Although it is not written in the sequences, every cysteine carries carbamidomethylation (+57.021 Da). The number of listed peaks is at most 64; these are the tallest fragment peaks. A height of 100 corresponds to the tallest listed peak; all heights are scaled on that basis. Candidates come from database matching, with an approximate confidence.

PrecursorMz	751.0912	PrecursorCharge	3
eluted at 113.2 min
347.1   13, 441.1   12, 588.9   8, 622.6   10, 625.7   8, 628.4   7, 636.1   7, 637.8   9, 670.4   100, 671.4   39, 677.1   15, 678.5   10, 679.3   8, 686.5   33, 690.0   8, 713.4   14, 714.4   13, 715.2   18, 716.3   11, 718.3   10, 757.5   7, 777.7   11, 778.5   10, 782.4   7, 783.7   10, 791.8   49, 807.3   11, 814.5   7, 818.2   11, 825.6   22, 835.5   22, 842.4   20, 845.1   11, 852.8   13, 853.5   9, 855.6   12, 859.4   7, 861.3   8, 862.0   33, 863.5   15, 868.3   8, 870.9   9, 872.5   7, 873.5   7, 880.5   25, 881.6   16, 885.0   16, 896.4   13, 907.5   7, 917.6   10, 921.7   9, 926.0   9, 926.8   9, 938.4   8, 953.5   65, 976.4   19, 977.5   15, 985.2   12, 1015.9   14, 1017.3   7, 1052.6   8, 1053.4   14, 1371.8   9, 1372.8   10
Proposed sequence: DAITEPLKFIDQPLPIIKAE (99%)
Mass error: +0.3 ppm | Matched intensity: 46% | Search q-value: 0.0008 | Protein: Elongation factor 1-gamma (tef3, P40921) | Cleavage: one end was not made by the enzyme
Labelled peaks:
- 347.1: y3
- 670.4: y6
- 880.5: y8
- 926.0: y16++
- 976.4: y17++
- 868.3: b8
- 622.6: b11++
- 1371.8: b12
- 686.5: b12++
- 791.8: b14++
- 896.4: b16++
- 953.5: b17++
- 1017.3: b18++
- 1052.6: b19++
- 863.5: y8-NH3
- 782.4: b14-H2O++
- 671.4: y6 isotope
- 881.6: y8 isotope

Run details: The sample under study is from Schizosaccharomyces pombe OY26. Sample conditions: strain: oy26; material: whole cell lysate; extract: in-gel digest with AspN. Digestion of the proteins employed Asp-N. Acquisition: CID on LTQ Orbitrap Elite. Fragment masses are of low resolution, good to about 0.5 m/z.